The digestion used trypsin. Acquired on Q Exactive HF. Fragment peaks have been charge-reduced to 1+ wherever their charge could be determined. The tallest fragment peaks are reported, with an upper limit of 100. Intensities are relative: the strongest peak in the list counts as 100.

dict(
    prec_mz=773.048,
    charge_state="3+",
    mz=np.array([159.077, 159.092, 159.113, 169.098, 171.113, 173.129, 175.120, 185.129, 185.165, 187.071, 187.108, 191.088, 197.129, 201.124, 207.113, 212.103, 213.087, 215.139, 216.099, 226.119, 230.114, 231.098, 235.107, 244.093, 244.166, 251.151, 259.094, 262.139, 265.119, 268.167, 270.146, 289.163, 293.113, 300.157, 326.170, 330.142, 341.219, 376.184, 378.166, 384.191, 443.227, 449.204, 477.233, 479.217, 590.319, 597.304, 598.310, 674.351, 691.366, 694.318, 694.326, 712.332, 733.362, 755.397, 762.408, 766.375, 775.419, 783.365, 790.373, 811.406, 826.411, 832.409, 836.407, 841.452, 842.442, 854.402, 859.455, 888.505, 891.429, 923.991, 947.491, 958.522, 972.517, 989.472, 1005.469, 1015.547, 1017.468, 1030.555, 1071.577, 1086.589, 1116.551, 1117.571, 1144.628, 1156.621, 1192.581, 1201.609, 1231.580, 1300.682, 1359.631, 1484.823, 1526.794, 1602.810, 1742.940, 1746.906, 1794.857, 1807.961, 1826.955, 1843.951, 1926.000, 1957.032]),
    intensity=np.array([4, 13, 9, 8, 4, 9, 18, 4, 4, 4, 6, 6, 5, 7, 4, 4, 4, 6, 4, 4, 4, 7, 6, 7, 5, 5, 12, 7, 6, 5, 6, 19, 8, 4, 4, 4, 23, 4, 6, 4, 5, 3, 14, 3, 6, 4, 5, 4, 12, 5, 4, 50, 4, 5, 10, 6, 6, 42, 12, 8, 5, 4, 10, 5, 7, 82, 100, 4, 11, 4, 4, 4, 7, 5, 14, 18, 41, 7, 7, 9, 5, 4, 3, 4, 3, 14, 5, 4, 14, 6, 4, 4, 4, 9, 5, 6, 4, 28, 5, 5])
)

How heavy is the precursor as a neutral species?
It is 2316.122 Da, since (m/z − 1.00728) × 3 gives that value.

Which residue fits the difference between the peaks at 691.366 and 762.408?
Gap 71.042: alanine (A), residue mass 71.037.

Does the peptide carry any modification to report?
No, none to report.

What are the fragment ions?
y2 262.139, y3 376.184, y4 477.233, y5 590.319, y6 691.366, y7 762.408, y8 859.455, y9 958.522, y10 1015.547, y11 1086.589, y12 1201.609, y13 1300.682, b7 712.332, b8 783.365, b9 854.402, b10 1017.468, b11 1116.551, b12 1231.580, b14 1359.631, y4-H2O++ 230.114, y6-NH3 674.351, y8-H2O 841.452, y8-NH3 842.442, b7-H2O 694.318, b9-H2O 836.407, a9 826.411, a10 989.472, DA-CO internal 159.077, PA internal 169.098, LA internal 185.129, DA internal 187.071, VP internal 197.129, AY-CO internal 207.113, TL internal 215.139, TN internal 216.099, AY internal 235.107, DAG internal 244.093, VPA internal 268.167, PAT internal 270.146, YVD internal 378.166, AYVD internal 449.204

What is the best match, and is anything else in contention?
  HGDTSTLAAYVDAGVPATLTNDK [very high, 99%]

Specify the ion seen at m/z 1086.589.
That's y11 at m/z 1086.589, in other words the last 11 residues (AGVPATLTNDK), charge 1+.

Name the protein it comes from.
Ankyrin repeats (3 copies) (SRIMR7_16680, A0ABY3Z0K8), residues 35 to 57.

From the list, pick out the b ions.
b7, b8, b9, b10, b11, b12 and b14.